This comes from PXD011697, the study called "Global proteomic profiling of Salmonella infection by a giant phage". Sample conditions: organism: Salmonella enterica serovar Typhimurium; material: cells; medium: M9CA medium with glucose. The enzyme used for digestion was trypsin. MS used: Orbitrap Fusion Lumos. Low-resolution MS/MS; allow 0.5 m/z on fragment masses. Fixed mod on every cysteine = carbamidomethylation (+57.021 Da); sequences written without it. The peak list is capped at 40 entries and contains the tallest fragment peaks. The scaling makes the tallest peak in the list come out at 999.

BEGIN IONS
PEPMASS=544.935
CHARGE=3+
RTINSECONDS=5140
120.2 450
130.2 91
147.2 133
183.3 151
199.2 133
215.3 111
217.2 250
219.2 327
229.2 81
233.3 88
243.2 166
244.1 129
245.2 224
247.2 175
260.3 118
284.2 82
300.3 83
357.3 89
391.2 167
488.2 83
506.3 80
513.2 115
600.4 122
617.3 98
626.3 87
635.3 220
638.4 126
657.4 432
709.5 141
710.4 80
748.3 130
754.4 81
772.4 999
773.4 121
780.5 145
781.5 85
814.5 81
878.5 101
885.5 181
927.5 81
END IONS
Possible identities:
1. DEFGGELIDGGPWLK - 99%
Modifications: none
Matched intensity: 59%
Fragment matches: 147.2 is y1 | 260.3 is y2 | 600.4 is y5 | 657.4 is y6 | 772.4 is y7 | 885.5 is y8 | 245.2 is b2 | 506.3 is b5 | 635.3 is b6 | 748.3 is b7 | 243.2 is y2-17 | 754.4 is y7-18 | 488.2 is b5-18 | 617.3 is b6-18 | 217.2 is a2 | 120.2 is immonium F | 773.4 is y7 13C